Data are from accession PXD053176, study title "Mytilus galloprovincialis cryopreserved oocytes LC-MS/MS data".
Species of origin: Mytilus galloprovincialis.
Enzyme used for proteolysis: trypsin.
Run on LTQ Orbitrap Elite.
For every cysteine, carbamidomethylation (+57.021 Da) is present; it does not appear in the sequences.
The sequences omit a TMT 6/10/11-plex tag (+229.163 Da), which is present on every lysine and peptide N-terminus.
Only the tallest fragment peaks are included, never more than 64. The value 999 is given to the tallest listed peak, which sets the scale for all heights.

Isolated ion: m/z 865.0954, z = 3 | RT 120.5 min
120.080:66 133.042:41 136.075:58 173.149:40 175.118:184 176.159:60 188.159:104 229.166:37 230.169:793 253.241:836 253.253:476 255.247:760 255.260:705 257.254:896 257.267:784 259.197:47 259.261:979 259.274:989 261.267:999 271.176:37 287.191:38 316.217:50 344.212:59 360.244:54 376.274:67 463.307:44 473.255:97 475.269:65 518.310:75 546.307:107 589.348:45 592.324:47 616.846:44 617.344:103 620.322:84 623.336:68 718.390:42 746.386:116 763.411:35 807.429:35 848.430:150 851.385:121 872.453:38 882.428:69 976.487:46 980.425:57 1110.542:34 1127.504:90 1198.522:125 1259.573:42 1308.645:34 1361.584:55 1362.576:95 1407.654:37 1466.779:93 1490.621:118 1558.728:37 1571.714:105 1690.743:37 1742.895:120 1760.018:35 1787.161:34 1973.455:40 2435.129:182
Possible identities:
1) GTSAAEKEYAFEMACSNIR, probability 0.90
Elemental formula: C105[13C]8H179N27[15N]2O36S2 | Monoisotopic mass: 2592.2718 Da | Precursor error: -2.9 ppm | Explained intensity: 23% | Bond coverage: 12 of 18 | From protein: Hydroxyacid-oxoacid transhydrogenase (MGAL_10B011767, A0A8B6DRB8) | Position in protein: 38-56 | Peptide ends: one end was not made by the enzyme
Ion assignments: 230.169: tag ion | 175.118: y1 | 1198.522: y10 | 851.385: y7 | 1742.895: b12 | 1490.621: y12 | 746.386: b6 | 546.307: b4 | 617.344: b5 | 1466.779: b10 | 1127.504: y9 | 518.310: a4 | 120.080: imm(F) | 475.269: b3 | 136.075: imm(Y) | 980.425: y8 | 1361.584: y11 | 360.244: a2 | 259.197: a1 | 589.348: a5 | 616.846: b8^2+ | 718.390: a6 | 133.042: imm(C(cam)) | 287.191: b1 | 271.176: y2-NH3 | 807.429: b11^2+